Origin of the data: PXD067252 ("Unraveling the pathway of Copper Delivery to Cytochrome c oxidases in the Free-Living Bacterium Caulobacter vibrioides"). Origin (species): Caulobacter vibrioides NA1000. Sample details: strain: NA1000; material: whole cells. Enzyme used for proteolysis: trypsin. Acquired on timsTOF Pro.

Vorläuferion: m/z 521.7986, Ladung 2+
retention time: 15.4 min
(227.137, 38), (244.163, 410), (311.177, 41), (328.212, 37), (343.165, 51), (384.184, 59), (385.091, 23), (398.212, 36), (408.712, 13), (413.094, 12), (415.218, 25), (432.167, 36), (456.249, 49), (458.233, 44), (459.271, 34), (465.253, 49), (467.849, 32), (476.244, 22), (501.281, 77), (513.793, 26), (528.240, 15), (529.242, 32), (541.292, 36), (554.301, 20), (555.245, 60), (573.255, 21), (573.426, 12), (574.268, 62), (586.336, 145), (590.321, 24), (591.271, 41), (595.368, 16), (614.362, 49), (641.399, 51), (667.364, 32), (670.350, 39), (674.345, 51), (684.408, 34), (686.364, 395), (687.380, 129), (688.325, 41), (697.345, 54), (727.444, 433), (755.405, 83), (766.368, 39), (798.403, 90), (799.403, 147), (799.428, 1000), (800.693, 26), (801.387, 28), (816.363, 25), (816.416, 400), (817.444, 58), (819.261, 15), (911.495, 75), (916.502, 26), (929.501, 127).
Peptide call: LIETARDPK
Confidence: high
Theoretical neutral mass: 1041.5819 Da
Intensity explained: 56%
Bond coverage: 6 of 8
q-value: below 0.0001
Species: Caulobacter vibrioides
Measured neutral mass: 1041.583 Da
Marked peaks:
(227.137, 38) [y2-NH3], (244.163, 410) [y2], (311.177, 41) [?], (328.212, 37) [?], (343.165, 51) [?], (384.184, 59) [?], (385.091, 23) [?], (398.212, 36) [?], (408.712, 13) [y7²⁺], (413.094, 12) [?], (415.218, 25) [internal IETA], (432.167, 36) [?], (456.249, 49) [y8-H2O²⁺], (458.233, 44) [internal ETAR], (459.271, 34) [?], (465.253, 49) [y8²⁺], (467.849, 32) [?], (476.244, 22) [?], (501.281, 77) [?], (513.793, 26) [?], (528.240, 15) [?], (529.242, 32) [?], (541.292, 36) [?], (554.301, 20) [?], (555.245, 60) [?], (573.255, 21) [?], (573.426, 12) [?], (574.268, 62) [?], (586.336, 145) [y5], (590.321, 24) [?], (591.271, 41) [?], (595.368, 16) [?], (614.362, 49) [?], (641.399, 51) [?], (667.364, 32) [b6-NH3], (670.350, 39) [y6-NH3], (674.345, 51) [?], (684.408, 34) [b6], (686.364, 395) [?], (687.380, 129) [y6], (688.325, 41) [?], (697.345, 54) [?], (727.444, 433) [?], (755.405, 83) [?], (766.368, 39) [?], (798.403, 90) [y7-H2O], (799.403, 147) [y7-NH3], (799.428, 1000) [b7], (800.693, 26) [?], (801.387, 28) [?], (816.363, 25) [?], (816.416, 400) [y7], (817.444, 58) [?], (819.261, 15) [?], (911.495, 75) [y8-H2O], (916.502, 26) [?], (929.501, 127) [y8].